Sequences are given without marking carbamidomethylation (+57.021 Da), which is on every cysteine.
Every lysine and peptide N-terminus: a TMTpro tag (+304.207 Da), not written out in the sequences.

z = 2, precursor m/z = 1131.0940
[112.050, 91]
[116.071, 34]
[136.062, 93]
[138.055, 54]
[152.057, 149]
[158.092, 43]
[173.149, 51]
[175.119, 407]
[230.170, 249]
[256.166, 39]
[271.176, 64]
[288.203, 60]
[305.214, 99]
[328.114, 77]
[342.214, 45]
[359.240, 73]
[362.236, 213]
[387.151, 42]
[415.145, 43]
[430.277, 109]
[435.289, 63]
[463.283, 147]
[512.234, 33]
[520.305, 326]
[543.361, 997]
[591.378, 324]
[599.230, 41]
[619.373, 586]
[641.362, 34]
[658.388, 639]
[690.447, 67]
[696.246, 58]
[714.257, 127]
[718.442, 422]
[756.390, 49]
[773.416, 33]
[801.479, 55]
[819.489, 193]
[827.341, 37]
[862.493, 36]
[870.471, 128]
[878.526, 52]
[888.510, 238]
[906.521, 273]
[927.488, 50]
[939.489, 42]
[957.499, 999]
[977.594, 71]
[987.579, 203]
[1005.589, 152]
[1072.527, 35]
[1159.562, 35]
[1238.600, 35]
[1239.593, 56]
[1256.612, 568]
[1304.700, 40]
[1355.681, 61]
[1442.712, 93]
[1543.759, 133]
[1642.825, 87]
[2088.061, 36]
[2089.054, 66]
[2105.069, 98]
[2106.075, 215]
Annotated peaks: y1 at 175.119, y2 at 288.203, y3 at 359.240, y4 at 430.277, y5 at 543.361, y6 at 658.388, y7 at 773.416, y8 at 870.471, y9 at 957.499, y10 at 1072.527, y11 at 1159.562, y12 at 1256.612, y13 at 1355.681, y14 at 1442.712, y15 at 1543.759, y16 at 1642.825, b1 at 362.236, b2 at 463.283, b3 at 520.305, b4 at 619.373, b5 at 718.442, b6 at 819.489, b7 at 906.521, b8 at 1005.589, b11 at 1304.700, y1-NH3 at 158.092, y2-NH3 at 271.176, y3-NH3 at 342.214, y6-NH3 at 641.362, y7-NH3 at 756.390, y9-H2O at 939.489, y12-H2O at 1238.600, y12-NH3 at 1239.593, b6-H2O at 801.479, b7-H2O at 888.510, b8-H2O at 987.579, a2 at 435.289, a4 at 591.378, a5 at 690.447, a7 at 878.526, a8 at 977.594, internal-GVV at 256.166, internal-PDD at 328.114, internal-PSDS at 387.151, internal-DSPD at 415.145, internal-PDDIA at 512.234, internal-PSDSPD at 599.230, whole tag at 305.214
Putative peptide: GTGVVTSVPSDSPDDIAALR (prob. 0.90)
Theoretical neutral mass: 2260.1871 Da
Matched intensity: 86%
Backbone bonds with an ion: 19 of 19
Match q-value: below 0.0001
Protein: Leucine--tRNA ligase, cytoplasmic (LARS1, Q9P2J5)
Neutral mass: 2260.173 Da

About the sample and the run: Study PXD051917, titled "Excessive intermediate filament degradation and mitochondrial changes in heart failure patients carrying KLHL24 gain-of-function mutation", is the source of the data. Sample origin: Homo sapiens. Cleaved with trypsin. Fragmentation was carried out by HCD, with Orbitrap Exploris 480 as the instrument.